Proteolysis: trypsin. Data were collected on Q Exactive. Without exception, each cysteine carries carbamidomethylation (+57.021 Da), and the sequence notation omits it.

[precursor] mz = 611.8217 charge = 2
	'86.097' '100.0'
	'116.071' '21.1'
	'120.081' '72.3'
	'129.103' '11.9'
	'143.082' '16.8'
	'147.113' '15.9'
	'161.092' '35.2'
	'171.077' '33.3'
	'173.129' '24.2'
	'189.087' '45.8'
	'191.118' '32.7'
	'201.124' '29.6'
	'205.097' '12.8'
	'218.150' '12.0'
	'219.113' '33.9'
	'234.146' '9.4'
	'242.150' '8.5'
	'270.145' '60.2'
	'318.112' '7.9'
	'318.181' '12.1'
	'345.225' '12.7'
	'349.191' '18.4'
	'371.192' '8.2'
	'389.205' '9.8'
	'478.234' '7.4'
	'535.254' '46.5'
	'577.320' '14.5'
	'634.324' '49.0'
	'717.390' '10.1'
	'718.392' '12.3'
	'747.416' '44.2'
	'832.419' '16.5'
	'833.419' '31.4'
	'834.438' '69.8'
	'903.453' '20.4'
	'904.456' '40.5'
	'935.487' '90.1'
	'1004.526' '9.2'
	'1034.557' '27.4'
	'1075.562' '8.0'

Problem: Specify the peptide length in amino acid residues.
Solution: Number of residues: 12.

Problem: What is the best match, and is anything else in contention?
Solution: STVTSLVGEMAK
Estimated probability: 99%

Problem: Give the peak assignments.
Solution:
- y1, 147.113
- y2, 218.150
- y3, 349.191
- y4, 478.234
- y5, 535.254
- y6, 634.324
- y8, 834.438
- y9, 935.487
- y10, 1034.557
- b2, 189.087
- b4, 389.205
- y1-H2O, 129.103
- y2-NH3, 201.124
- b2-H2O, 171.077
- b3-H2O, 270.145
- b4-H2O, 371.192
- a2, 161.092
- internal GEM, 318.112
- imm. L/I, 86.097